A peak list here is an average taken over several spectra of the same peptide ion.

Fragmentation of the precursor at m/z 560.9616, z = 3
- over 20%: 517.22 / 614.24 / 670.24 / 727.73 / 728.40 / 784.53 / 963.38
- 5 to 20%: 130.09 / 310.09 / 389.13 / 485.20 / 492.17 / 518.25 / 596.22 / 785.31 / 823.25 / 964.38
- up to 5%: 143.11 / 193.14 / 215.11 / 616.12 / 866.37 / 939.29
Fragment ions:
y6-H2O 614.24
y13++ 727.73
y14++ 784.53
y12++ 670.24
y5 517.22
y9 963.38
y9 isotope 964.38
y5 isotope 518.25
y7-H2O++ 389.13
y8 866.37
Top hit: ILDGYRPAYDATAVR
Estimated probability: 0.90
Also possible: none found
Monoisotopic mass: 1679.8631 Da; Intensity explained: 64%; Order not fixed by the main ion series: G4-R6, A8-D10, A11-R15

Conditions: Source organism: Zea mays. Fragmentation was done with HCD. Fragments were measured at unit resolution, so match them within 0.5 m/z.